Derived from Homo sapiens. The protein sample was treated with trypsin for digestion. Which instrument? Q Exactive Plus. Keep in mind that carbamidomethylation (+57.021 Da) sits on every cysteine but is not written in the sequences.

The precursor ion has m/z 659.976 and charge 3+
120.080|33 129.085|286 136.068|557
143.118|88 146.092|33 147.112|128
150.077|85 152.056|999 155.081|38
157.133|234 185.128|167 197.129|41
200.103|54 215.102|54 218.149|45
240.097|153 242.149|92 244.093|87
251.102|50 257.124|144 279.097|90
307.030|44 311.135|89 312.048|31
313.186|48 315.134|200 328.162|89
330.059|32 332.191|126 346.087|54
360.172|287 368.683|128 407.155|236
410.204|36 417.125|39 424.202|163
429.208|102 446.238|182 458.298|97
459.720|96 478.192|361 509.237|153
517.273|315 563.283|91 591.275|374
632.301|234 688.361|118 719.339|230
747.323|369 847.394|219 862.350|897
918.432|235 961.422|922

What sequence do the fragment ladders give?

Converting the precursor at m/z 659.976 (3+) to neutral mass gives 1976.906 Da.

For the y series, read from the C-terminus and start from water plus a proton (19.018):
y1 147.112: +128.094 = K
y2 218.149: +71.037 = A
y3 332.191: +114.042 = N
y4 446.238: +114.047 = N
y5 517.273: +71.035 = A
y6 632.301: +115.028 = D
y7 747.323: +115.022 = D
y8 862.350: +115.027 = D
y9 961.422: +99.072 = V
The last y ion falls 1016.49 short of MH+, which corresponds to unidentified residues

From a start of one proton (1.007), the b ions read from the N-terminal end:
b2 279.097: +278.090 = a gap consistent with D + Y, or F + M, or M + M(+15.99)
b3 407.155: +128.058 = Q
b4 478.192: +71.037 = A
b5 591.275: +113.083 = L/I
b6 719.339: +128.064 = Q
b7 847.394: +128.055 = Q
b8 918.432: +71.038 = A

Given the precursor mass, the b ion at 918.432 and the y ion at 961.422 break bonds that are 99.07 apart: V

Sequence with mass gaps: {278.090}QALQQAVVDDDANNAK. L stands for leucine or isoleucine, which have the same mass.

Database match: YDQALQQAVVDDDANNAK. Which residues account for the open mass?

YD weighs 278.090, for the gap of 278.090.
Its calculated mass is 1976.908 Da, and the precursor gives 1976.906.

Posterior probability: 0.99
Fragment matches: 147.11 y1 | 218.15 y2 | 332.19 y3 | 446.24 y4 | 517.27 y5 | 632.30 y6 | 747.32 y7 | 862.35 y8 | 961.42 y9 | 279.10 b2 | 407.16 b3 | 478.19 b4 | 591.28 b5 | 719.34 b6 | 847.39 b7 | 918.43 b8 | 429.21 y4-NH3 | 251.10 a2 | 563.28 a5 | 157.13 AL-CO internal | 185.13 AL internal | 200.10 QA internal | 215.10 VD internal | 242.15 LQ internal | 244.09 DQ internal | 257.12 QQ internal | 313.19 QAL internal | 328.16 QQA internal | 346.09 DDD internal | 417.13 DDDA internal